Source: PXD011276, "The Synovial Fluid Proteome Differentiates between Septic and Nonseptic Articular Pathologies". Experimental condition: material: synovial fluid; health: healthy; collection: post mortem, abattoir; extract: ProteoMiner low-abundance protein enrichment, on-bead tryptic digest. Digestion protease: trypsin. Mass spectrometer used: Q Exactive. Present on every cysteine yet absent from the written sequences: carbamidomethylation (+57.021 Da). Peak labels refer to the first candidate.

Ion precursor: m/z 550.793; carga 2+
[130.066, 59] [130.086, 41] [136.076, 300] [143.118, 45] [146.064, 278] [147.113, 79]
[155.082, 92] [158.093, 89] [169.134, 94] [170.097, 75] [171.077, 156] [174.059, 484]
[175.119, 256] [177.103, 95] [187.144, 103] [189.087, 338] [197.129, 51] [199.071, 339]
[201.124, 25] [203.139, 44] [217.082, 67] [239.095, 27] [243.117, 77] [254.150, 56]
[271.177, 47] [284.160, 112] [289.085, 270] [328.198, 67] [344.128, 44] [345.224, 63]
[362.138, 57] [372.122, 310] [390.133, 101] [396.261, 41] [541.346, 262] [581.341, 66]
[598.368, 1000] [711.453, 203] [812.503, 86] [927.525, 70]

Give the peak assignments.
146.064 = a1, 155.082 = int(GP), 158.093 = y1-NH3, 169.134 = int(PV-CO), 174.059 = b1, 175.119 = y1, 189.087 = int(DT-CO), 197.129 = int(PV), 199.071 = int(DT-H2O), 217.082 = int(DT), 254.150 = int(GPV), 271.177 = y5++, 289.085 = b2, 328.198 = y3-NH3, 345.224 = y3, 362.138 = a3, 372.122 = b3-H2O, 390.133 = b3, 541.346 = y5, 581.341 = y6-NH3, 598.368 = y6, 711.453 = y7, 812.503 = y8, 927.525 = y9

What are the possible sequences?
[Acetyl]-MDTIGPVGLR
Estimated confidence: firm

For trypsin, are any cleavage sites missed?
There are none.